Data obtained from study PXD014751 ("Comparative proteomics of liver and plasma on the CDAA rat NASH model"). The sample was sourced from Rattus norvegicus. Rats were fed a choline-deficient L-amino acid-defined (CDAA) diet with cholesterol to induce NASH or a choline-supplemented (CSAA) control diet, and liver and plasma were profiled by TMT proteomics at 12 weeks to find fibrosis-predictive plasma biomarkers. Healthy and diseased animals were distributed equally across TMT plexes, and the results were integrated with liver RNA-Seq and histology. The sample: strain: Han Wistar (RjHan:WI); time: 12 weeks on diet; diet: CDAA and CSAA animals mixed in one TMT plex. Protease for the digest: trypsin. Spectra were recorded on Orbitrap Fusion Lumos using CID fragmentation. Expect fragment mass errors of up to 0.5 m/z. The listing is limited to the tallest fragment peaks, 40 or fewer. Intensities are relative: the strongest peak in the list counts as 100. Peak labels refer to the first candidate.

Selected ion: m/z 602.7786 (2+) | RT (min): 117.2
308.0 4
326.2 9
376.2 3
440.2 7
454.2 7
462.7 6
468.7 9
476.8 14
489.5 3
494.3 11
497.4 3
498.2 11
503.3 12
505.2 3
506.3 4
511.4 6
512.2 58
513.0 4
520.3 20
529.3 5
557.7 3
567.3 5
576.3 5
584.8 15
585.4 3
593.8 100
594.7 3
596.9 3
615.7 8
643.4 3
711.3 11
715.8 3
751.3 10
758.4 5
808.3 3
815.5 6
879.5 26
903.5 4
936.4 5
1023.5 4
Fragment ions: 326.2: y3 | 454.2: y5 | 711.3: y7 | 494.3: b2 | 751.3: b4 | 808.3: b5 | 879.5: b6 | 936.4: b7 | 1023.5: b8 | 593.8: precursor-H2O^2+
Suggested sequence: [TMT6plex]-YTPC[Carbamidomethyl]GAGSY
Conf.: 99%
Modifications: a TMT 6/10/11-plex tag on the N-terminus and carbamidomethylation on C4
Elemental formula: C50[13C]4H78N11[15N]O17S
Monoisotopic mass: 1203.5433 Da
Intensity explained: 44%
Bond coverage: 6 of 8
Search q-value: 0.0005
Species: Rattus norvegicus
Order taken from the database: Y1-T2, P3-C4